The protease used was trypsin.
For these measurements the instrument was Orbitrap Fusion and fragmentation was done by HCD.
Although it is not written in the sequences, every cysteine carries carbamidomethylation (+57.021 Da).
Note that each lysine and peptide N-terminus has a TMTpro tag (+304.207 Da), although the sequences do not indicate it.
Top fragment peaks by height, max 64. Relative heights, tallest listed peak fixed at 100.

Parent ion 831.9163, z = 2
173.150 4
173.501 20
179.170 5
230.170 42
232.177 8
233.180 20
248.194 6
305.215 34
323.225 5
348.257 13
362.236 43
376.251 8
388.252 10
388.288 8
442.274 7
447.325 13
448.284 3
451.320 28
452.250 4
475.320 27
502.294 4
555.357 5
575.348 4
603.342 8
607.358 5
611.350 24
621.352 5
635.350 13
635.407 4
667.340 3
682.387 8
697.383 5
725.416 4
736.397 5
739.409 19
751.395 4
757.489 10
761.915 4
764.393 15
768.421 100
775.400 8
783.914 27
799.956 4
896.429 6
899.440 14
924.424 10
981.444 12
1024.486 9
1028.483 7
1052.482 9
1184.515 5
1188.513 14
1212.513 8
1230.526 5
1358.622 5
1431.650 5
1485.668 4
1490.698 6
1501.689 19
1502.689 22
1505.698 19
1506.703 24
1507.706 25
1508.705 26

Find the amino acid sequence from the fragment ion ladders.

The uncharged mass of the precursor at m/z 831.9163 (2+) is 1661.818 Da.

y series read C-terminus first; origin at water plus a proton (19.018):
y1 451.320: +432.302 = K(+304.21)
y2 611.350: +160.030 = C(+57.02)
y3 682.387: +71.037 = A
y4 739.409: +57.022 = G
y5 899.440: +160.031 = C(+57.02)
y6 1028.483: +129.043 = E
y7 1188.513: +160.030 = C(+57.02)
Subtracting the last y ion from MH+: 474.31 = possibly A + V, or G + L/I, after taking off the terminal +304.21

We read the b series from the N-terminus, starting from a proton (1.007):
b1 362.236: +361.229 = G with the terminal +304.21
b2 475.320: +113.084 = L/I
b3 635.350: +160.030 = C(+57.02)
b4 764.393: +129.043 = E
b5 924.424: +160.031 = C(+57.02)
b6 981.444: +57.020 = G
b7 1052.482: +71.038 = A
b8 1212.513: +160.031 = C(+57.02)
Delta (MH+ - H2O - last b): 432.30 = K(+304.21)

The matched peptide is GICECGACK, calculated mass 1661.818 Da. The ladders do not distinguish L from I.

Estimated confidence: 99%
Assigned peaks: 305.22 -> intact tag, 362.24 -> b1, 447.33 -> a2, 451.32 -> y1, 475.32 -> b2, 607.36 -> a3, 611.35 -> y2, 635.35 -> b3, 682.39 -> y3, 736.40 -> a4, 739.41 -> y4, 764.39 -> b4, 896.43 -> a5, 899.44 -> y5, 924.42 -> b5, 981.44 -> b6, 1024.49 -> a7, 1028.48 -> y6, 1052.48 -> b7, 1184.52 -> a8, 1188.51 -> y7, 1212.51 -> b8